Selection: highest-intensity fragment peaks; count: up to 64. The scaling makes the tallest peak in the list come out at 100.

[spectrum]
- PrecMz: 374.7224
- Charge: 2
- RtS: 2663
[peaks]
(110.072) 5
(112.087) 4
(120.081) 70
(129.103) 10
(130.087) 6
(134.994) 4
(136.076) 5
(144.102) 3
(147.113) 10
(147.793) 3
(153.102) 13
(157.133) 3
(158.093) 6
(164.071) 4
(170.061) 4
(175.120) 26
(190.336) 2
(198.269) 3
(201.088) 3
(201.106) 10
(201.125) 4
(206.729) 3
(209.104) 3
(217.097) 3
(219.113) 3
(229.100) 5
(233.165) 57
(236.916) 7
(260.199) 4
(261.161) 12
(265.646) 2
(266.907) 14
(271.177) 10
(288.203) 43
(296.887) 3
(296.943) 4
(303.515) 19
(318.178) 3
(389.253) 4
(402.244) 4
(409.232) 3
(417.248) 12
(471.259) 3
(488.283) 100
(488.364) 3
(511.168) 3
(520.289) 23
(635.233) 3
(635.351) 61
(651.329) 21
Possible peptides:
1) IFAGVNK, 0.95
Modifications: none
Theoretical neutral mass: 747.4279 Da
Precursor error: +3.1 ppm
Observed mass: 747.430 Da
Residues the ladder does not order: G4-V5
Labelled peaks:
  120.081 immonium F
  129.103 y1-H2O
  130.087 y1-NH3
  147.113 y1
  219.113 internal-FA
  233.165 a2
  261.161 b2
  318.178 y6++
  417.248 y4
  471.259 y5-NH3
  488.283 b5
  635.351 y6

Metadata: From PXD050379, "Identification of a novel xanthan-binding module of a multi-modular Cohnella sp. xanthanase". The sample derives from Cohnella sp. The sample: strain: 56 VKM B-36720; genome: JAZDQE000000000; material: culture supernatant (secretome); extract: in-gel tryptic digest. The protease used was trypsin. The mass spectrometer used was Q Exactive HF, with HCD as the fragmentation method.